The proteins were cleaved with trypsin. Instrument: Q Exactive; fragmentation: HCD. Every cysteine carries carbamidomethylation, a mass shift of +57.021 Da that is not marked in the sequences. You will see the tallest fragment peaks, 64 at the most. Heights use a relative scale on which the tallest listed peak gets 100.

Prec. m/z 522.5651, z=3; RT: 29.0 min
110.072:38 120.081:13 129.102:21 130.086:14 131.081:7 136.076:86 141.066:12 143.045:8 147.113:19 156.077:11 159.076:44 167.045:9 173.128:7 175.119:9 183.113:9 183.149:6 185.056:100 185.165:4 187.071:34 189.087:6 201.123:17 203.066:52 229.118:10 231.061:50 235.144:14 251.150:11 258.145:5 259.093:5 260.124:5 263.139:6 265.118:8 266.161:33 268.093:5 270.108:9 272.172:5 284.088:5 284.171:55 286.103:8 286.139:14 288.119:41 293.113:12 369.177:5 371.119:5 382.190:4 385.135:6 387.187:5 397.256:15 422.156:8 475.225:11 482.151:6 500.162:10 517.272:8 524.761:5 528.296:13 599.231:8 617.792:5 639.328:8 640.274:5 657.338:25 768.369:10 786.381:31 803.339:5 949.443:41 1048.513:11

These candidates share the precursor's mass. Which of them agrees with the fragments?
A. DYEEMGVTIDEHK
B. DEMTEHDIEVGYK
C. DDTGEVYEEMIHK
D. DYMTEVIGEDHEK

Pick C, DDTGEVYEEMIHK.

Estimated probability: 0.99
Marked peaks:
  110.072 H immonium
  129.102 y1-H2O
  130.086 y1-NH3
  131.081 int. TG-CO
  136.076 Y immonium
  141.066 int. TG-H2O
  147.113 y1
  159.076 int. TG
  187.071 int. GE
  201.123 int. EV-CO
  203.066 a2
  229.118 int. EV
  231.061 b2
  235.144 int. VY-CO
  251.150 int. IH
  259.093 int. EE
  263.139 int. VY
  265.118 int. YE-CO
  266.161 y2-H2O
  270.108 int. TGE-H2O
  284.171 y2
  286.139 int. GEV
  288.119 int. TGE
  293.113 int. YE
  371.119 b4-H2O
  382.190 int. MIH
  387.187 int. TGEV
  397.256 y3
  422.156 int. YEE
  475.225 y7 2+
  500.162 b5-H2O
  524.761 y8 2+
  528.296 y4
  599.231 b6-H2O
  617.792 y10 2+
  639.328 y5-H2O
  657.338 y5
  768.369 y6-H2O
  786.381 y6
  949.443 y7
  1048.513 y8